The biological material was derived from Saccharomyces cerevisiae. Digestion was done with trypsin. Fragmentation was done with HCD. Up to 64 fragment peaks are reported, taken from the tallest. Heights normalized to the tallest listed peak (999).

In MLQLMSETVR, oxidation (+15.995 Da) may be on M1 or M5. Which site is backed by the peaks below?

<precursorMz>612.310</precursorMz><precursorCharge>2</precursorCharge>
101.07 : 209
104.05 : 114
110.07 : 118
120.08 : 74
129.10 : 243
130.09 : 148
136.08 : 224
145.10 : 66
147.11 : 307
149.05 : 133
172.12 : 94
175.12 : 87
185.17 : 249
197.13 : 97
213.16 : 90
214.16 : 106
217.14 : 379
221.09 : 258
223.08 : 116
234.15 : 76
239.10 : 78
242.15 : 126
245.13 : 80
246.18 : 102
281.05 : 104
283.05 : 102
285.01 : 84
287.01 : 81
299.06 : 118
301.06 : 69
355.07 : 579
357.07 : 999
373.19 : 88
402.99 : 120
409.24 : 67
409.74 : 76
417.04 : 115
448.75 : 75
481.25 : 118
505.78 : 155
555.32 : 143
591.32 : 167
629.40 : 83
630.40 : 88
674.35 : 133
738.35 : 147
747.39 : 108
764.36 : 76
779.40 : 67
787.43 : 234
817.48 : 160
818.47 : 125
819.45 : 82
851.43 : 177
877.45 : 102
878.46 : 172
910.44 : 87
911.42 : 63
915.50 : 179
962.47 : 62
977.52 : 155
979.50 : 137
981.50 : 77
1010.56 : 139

What is seen for y6 at 738.35, y7 at 851.43 and y8 at 979.50 fits M5 and does not fit M1. Site = M5; peptide = MLQLM[Oxidation]SETVR.

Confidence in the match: almost certain
Identified fragments:
- a2, 217.14
- immonium Q, 101.07
- y8-CH4SO, 915.50
- y7, 851.43
- y5, 591.32
- y6, 738.35
- y8, 979.50
- y6-CH4SO, 674.35
- y8-H2O++, 481.25
- immonium M, 104.05
- b3, 373.19
- y1, 175.12
- b2, 245.13
- y8-NH3, 962.47